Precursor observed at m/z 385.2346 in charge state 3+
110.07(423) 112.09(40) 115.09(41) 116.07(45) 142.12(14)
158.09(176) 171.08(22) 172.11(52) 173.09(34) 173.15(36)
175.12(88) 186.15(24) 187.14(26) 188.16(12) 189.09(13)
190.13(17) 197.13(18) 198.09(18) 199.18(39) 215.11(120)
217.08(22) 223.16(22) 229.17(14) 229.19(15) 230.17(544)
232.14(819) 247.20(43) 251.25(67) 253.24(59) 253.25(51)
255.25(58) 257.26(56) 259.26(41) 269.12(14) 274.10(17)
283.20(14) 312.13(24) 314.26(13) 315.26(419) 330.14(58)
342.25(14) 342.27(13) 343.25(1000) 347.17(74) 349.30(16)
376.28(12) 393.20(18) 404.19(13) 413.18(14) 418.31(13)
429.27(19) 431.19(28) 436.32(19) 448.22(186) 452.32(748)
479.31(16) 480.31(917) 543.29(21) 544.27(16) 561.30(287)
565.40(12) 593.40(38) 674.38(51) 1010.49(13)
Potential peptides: {"[TMT6plex]-LHILTDGR": 0.99}
Modifications: a TMT 6/10/11-plex tag on the N-terminus; Chemical formula: C48[13C]4H89N14[15N]O14; Monoisotopic mass: 1152.6818 Da; Mass error: +0.2 ppm; Matched intensity: 85%; Backbone bonds with an ion: 7 of 7; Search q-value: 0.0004; From protein: 2,3-bisphosphoglycerate-independent phosphoglycerate mutase (KIW84_033850, A0A9D5B3P8); Protein positions: 163-170; Observed mass: 1152.682 Da; Order not shown by the fragments: none
Peaks accounted for: 175.12: y1, 232.14: y2, 347.17: y3, 448.22: y4, 561.30: y5, 674.38: y6, 343.25: b1, 480.31: b2, 593.40: b3, 158.09: y1-NH3, 215.11: y2-NH3, 330.14: y3-NH3, 431.19: y4-NH3, 543.29: y5-H2O, 544.27: y5-NH3, 315.26: a1, 452.32: a2, 565.40: a3, 189.09: internal TD-CO, 217.08: internal TD, 274.10: internal TDG, 110.07: H immonium, 112.09: R-NH3 immonium, 230.17: whole tag

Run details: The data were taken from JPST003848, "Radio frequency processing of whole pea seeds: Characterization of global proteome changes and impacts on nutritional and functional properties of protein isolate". The biological source of the sample is Lathyrus oleraceus subsp. oleraceus. Recorded for this sample: material: seed protein isolate. The protease used was trypsin. The data come from Q Exactive.